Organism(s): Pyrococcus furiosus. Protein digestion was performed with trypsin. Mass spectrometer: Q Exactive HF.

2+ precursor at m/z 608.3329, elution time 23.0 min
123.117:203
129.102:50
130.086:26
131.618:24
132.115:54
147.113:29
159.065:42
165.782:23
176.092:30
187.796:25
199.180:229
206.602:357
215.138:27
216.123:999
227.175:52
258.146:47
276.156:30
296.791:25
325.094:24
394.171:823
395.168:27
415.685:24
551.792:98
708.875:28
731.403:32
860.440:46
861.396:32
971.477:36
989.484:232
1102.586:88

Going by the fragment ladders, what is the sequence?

The precursor, m/z 608.3329 with charge state 2+, has neutral mass 1214.651 Da.

y ladder, starting at 19.018 for water plus a proton, read from the C-terminus:
y1 147.113: +128.095 = K
y2 276.156: +129.043 = E
y? 731.403: +455.247 = a gap (residues unknown)
y? 860.440: +129.037 = E
y? 989.484: +129.044 = E
y? 1102.586: +113.102 = L/I
Last y ion to whole peptide (MH+): 113.07 = L/I

That gives LLEE[455.247 Da]EK; these steps do not settle the rest. I and L are not distinguished.

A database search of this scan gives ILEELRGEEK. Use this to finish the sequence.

The gap of 455.247 is LRGE, calculated 455.249.
Peptide mass: 1214.651 Da (calculated).

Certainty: 99%
Assigned peaks: 129.102 y1-H2O; 130.086 y1-NH3; 147.113 y1; 199.180 a2; 227.175 b2; 258.146 y2-H2O; 276.156 y2; 551.792 y9++; 731.403 y6; 860.440 y7; 971.477 y8-H2O; 989.484 y8; 1102.586 y9